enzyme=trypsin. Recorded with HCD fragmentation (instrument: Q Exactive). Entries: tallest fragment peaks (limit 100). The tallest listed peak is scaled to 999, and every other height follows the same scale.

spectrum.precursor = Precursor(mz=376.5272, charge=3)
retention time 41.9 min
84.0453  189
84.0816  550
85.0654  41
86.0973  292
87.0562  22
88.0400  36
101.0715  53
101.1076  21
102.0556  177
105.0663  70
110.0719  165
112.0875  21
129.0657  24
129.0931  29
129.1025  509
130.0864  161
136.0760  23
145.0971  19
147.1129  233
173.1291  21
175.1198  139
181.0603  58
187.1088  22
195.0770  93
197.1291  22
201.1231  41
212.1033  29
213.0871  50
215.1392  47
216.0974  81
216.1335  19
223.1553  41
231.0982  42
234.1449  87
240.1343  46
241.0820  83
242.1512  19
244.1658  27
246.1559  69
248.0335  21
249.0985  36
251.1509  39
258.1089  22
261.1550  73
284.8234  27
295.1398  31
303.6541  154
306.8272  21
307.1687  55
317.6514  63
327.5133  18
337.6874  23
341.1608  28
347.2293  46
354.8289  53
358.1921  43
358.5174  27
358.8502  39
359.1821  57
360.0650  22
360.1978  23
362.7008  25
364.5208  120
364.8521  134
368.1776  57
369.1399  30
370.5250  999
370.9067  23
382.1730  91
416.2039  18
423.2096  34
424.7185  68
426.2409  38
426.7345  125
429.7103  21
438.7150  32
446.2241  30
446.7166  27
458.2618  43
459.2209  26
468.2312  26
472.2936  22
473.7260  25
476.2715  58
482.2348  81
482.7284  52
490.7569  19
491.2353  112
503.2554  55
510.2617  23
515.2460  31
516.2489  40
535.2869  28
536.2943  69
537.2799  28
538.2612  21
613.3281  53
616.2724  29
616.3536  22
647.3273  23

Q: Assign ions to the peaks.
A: 147.1129: y1, 234.1449: y2, 347.2293: y3, 476.2715: y4, 613.3281: y5, 307.1687: y5^2+, 515.2460: b4, 491.2353: b8^2+, 129.1025: y1-H2O, 130.0864: y1-NH3, 216.1335: y2-H2O, 458.2618: y4-H2O, 362.7008: y6-NH3^2+, 426.2409: y7-H2O^2+, 426.7345: y7-NH3^2+, 490.7569: y8-H2O^2+, 241.0820: b2-H2O, 369.1399: b3-H2O, 317.6514: b5-H2O^2+, 382.1730: b6-H2O^2+, 438.7150: b7-H2O^2+, 482.2348: b8-H2O^2+, 102.0556: a1, 231.0982: a2, 370.5250: parent-H2O^3+, 173.1291: int LS-CO, 201.1231: int LS, 258.1089: int EQ, 84.0453: Imm-E-H2O, 84.0816: Imm-K-NH3, 86.0973: Imm-L/I, 101.0715: Imm-Q, 101.1076: Imm-K, 110.0719: Imm-H

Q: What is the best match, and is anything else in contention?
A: EEQKHELSK
ID confidence: very likely, 95%
Next best: none in contention

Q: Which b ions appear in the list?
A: b4 and b8.

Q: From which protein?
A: ATP-dependent helicase NAM7 (NAM7, P30771), residues 956 to 964.

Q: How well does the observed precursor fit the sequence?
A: The expected m/z is 376.5279, making the error -1.8 ppm.

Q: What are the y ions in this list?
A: y1, y2, y3, y4 and y5.